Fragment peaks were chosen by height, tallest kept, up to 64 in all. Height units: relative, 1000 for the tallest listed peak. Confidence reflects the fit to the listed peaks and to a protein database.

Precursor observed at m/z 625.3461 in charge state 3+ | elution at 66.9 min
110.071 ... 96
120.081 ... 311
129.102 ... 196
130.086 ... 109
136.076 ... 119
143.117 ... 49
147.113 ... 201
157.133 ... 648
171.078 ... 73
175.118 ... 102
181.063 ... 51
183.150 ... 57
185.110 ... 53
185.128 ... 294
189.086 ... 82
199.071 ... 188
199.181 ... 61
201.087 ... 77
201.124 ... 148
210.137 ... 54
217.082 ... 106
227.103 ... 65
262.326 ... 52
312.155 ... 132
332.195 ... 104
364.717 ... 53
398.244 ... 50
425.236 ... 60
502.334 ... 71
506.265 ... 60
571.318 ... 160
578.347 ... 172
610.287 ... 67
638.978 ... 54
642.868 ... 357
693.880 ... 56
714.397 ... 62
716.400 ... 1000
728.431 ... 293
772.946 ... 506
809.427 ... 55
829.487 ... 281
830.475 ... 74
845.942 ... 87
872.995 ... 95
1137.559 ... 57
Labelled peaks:
mz,ion
120.08,imm(F)
175.12,y1+
189.09,a2+
199.07,b2-H2O+
201.12,internal-SL
217.08,b2+
227.10,internal-PE
312.16,b3-H2O+
364.72,y6++
425.24,b4-H2O+
502.33,y4+
578.35,y10++
642.87,y11++
716.40,y12++
728.43,y6+
772.95,y13++
829.49,y7+
873.00,y15++
Putative peptide: ESLLFEGRITPELLTR
Certainty: strong
Mods: none
Formula: C84H140N22O26
Bonds covered: 10 of 15
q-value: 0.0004
Protein: Hexokinase-1 (Hk1, P17710)
Residues: 372-387
Organism: Mus musculus
Measured neutral mass: 1873.016 Da

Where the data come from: Organisms in this study: Homo sapiens and Mus musculus. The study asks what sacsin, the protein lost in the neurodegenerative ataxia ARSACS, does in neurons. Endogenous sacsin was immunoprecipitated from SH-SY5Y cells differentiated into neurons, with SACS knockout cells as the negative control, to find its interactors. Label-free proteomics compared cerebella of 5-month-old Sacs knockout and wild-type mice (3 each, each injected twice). The sample: strain: C57BL/6; material: cerebellum; genotype: Sacs knockout; extract: whole tissue lysate (8 M urea); method: Orbitrap Exploris 480. Peptides were produced with trypsin as the protease. Fragment ions were generated by HCD.